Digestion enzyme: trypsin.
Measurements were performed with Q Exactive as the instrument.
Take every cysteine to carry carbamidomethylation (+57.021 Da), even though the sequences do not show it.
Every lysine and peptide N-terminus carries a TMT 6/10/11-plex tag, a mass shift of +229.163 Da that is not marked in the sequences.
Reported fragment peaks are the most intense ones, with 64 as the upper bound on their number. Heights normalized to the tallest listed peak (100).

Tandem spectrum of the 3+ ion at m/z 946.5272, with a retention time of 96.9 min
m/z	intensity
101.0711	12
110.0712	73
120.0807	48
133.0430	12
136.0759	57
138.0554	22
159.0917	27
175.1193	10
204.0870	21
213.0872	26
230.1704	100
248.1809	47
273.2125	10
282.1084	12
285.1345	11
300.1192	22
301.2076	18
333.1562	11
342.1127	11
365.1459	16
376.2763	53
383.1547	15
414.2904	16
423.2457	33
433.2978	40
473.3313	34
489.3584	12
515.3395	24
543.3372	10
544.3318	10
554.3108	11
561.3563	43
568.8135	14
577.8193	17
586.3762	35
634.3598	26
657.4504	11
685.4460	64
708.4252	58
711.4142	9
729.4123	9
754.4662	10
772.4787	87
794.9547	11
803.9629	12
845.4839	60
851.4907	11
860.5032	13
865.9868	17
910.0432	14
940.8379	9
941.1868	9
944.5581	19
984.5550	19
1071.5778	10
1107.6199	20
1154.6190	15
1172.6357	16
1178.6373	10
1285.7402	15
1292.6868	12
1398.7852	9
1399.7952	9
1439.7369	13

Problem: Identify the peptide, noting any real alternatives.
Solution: ALTAVSPDSTLLFNAYVHFQGK
Match confidence: 99%

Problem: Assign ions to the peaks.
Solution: cleaved tag 230.1704; b6 772.4787; Imm-H 110.0712; b5 685.4460; y5 845.4839; y4 708.4252; Imm-Y 136.0759; y1 376.2763; Imm-F 120.0807; y3 561.3563; y2 433.2978; b4 586.3762; y5(2+) 423.2457; int PD 213.0872; b3 515.3395; int SPD 300.1192; y7 1107.6199; b8 984.5550; y6 944.5581; b1 301.2076; b2 414.2904; b10 1172.6357; b10-H2O 1154.6190; Imm-Q 101.0711; y9 1292.6868; int SPD-H2O 282.1084; y7(2+) 554.3108; int HF 285.1345; a5 657.4504; int FNA 333.1562; y3-NH3 544.3318; b6-H2O 754.4662; a1 273.2125

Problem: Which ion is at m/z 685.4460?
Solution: The ion b5 accounts for m/z 685.4460: the first 5 residues (ALTAV), charge 1+.